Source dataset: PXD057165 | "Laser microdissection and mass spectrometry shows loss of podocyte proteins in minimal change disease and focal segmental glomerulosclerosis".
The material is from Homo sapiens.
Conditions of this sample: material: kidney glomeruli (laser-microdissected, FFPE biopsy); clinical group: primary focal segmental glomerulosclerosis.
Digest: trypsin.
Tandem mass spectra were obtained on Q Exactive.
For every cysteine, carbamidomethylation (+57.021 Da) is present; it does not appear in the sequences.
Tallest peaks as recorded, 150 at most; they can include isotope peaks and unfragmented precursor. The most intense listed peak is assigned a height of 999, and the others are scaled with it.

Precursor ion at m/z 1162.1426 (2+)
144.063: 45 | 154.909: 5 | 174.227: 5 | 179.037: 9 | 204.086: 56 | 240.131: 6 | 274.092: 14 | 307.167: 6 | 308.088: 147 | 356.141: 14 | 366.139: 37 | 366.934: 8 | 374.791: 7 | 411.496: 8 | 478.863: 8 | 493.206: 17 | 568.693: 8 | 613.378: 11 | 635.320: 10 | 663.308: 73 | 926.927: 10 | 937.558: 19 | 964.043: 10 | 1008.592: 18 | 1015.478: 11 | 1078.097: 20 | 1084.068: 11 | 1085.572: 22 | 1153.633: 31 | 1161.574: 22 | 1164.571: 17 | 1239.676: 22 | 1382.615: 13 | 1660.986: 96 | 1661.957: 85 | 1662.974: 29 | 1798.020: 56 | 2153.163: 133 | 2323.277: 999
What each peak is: {"613.38": "y5", "937.56": "y8", "1008.59": "y9", "1660.99": "y15", "1798.02": "y16", "964.04": "y17^2+", "2153.16": "y19", "663.31": "b6", "1153.63": "precursor-NH3^2+", "2323.28": "precursor", "493.21": "int(PEEH)"}
Call: VAPEEHPVLLTEAPLNPK(+14.02)ANR(+14.02)
Match confidence: speculative, 35%
Could also be: none
Observed mass: 2322.271 Da